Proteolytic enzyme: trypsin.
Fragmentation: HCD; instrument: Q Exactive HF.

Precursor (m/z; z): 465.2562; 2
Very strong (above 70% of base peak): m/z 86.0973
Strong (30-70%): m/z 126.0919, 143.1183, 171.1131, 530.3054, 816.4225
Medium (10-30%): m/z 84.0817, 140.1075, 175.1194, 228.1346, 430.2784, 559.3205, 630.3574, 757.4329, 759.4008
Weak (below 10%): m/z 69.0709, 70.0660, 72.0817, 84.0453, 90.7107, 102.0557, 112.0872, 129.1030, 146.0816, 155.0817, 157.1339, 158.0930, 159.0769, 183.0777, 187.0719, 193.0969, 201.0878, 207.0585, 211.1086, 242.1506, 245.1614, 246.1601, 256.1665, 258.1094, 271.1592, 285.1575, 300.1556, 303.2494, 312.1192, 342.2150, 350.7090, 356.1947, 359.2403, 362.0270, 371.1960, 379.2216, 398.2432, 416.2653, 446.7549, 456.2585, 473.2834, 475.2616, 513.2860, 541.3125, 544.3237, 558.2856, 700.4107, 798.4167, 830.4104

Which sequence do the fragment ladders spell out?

Precursor at m/z 465.2562 and 2+, hence neutral mass 928.498 Da.

The y ions, taken from the C-terminus, build up from water plus a proton (19.018):
y1 175.1194: +156.1016 = R
y? 359.2403: +184.1209 = tentatively A + L/I, order unknown
y? 430.2784: +71.0381 = A
y? 559.3205: +129.0421 = E
y? 630.3574: +71.0369 = A
y? 759.4008: +129.0434 = E
y? 816.4225: +57.0217 = G
What remains between the final y ion and the whole peptide (MH+)? 113.08 = L/I

Reading the b ions from the N-terminus, with a proton (1.007) as the start:
b2 171.1131: +170.1058 = tentatively A + V, or G + L/I, order unknown
b3 300.1556: +129.0425 = E
b4 371.1960: +71.0404 = A

The steps fix LGEAEA<gap 184.1209>R, where a mass stands for residues that they leave open. L is written for L/I.

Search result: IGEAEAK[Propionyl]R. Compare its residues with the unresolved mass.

184.1209: K[Propionyl], 184.121 by calculation
Peptide mass: 928.498 Da (calculated).

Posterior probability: 90%
Matched peaks: 84.0453 -> imm(E-H2O), 86.0973 -> imm(L/I), 102.0557 -> imm(E), 112.0872 -> imm(R-NH3), 143.1183 -> a2, 158.0930 -> y1-NH3, 159.0769 -> internal GE-CO, 171.1131 -> b2, 175.1194 -> y1, 183.0777 -> internal EA-H2O, 187.0719 -> internal GE, 201.0878 -> internal EA, 256.1665 -> internal AK[Propionyl], 258.1094 -> internal GEA, 271.1592 -> y4-H2O^2, 300.1556 -> b3, 342.2150 -> y2-NH3, 359.2403 -> y2, 371.1960 -> b4, 430.2784 -> y3, 541.3125 -> y4-H2O, 559.3205 -> y4, 630.3574 -> y5, 759.4008 -> y6, 798.4167 -> y7-H2O, 816.4225 -> y7